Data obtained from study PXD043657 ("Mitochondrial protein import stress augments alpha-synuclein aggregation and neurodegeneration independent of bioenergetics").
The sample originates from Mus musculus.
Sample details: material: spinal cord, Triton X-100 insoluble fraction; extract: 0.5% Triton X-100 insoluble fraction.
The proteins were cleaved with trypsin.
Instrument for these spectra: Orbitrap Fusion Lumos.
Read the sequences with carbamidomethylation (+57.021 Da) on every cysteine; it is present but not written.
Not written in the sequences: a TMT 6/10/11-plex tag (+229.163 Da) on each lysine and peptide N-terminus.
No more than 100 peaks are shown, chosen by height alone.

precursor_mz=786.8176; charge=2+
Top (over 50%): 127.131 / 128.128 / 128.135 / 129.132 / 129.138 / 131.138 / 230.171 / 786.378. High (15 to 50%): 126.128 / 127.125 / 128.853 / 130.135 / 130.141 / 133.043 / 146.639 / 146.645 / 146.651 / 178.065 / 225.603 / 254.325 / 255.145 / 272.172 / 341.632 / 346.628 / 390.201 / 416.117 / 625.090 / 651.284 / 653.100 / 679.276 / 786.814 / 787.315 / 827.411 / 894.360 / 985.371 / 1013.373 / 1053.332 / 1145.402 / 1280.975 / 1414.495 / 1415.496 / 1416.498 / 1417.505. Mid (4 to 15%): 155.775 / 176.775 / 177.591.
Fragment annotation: 128.128: tag reporter; 128.135: tag reporter; 129.138: tag reporter; 129.132: tag reporter; 127.131: tag reporter; 131.138: tag reporter; 230.171: intact tag; 130.141: tag reporter; 127.125: tag reporter; 126.128: tag reporter; 786.814: precursor²⁺; 130.135: tag reporter; 679.276: b3; 894.360: y7; 390.201: b1; 272.172: y2; 787.315: precursor²⁺ iso1; 985.371: a6; 255.145: y2-NH3; 133.043: Imm-C(cam); 1013.373: b6; 651.284: a3
Hits:
1. CCESSCCQPR (prob. 90%)
Modified residues: only the fixed ones; Chemical formula: C55[13C]4H98N19[15N]O22S4; Theoretical neutral mass: 1571.6152 Da; Organism: Mus musculus; Order not shown by the fragments: C2-E3, S4-C6, C7-Q8, P9-R10